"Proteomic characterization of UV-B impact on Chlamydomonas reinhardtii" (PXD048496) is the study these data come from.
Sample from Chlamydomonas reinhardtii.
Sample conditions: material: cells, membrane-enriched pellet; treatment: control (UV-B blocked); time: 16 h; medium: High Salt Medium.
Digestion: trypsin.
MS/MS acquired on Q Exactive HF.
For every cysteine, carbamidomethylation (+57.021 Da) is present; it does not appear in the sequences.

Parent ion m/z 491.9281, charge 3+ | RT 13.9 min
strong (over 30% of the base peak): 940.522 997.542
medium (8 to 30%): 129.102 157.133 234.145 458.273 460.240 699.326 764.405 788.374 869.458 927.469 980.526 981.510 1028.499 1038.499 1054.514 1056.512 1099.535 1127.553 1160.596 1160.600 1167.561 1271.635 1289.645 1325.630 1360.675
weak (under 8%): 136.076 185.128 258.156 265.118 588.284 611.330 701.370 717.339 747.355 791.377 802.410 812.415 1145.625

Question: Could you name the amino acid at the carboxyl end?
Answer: Lysine, K.

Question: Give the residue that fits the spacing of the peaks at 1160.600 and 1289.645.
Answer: Here the gap is 129.045, a match for glutamate (E) with its residue mass of 129.043.

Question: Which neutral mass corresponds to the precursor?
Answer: 1472.762 Da, found by subtracting 1.00728 from the m/z and multiplying the difference by 3.

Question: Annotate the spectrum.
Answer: y1-H2O = 129.102, Y immonium = 136.076, a2 = 157.133, b2 = 185.128, y2 = 234.145, y4 = 460.240, y8 = 940.522, y9 = 997.542, y10 = 1160.600, y11-H2O = 1271.635, y11 = 1289.645, y12 = 1360.675

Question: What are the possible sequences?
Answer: LAEYGPNRLPESK
ID confidence: almost certain

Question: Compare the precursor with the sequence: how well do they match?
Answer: The theoretical value, m/z 491.9281, yields a relative error of +0.1 ppm.

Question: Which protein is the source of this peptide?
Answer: Plasma membrane ATPase (PMA2, Q93Z22), residues 49 to 61.

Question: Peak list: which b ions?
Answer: b2.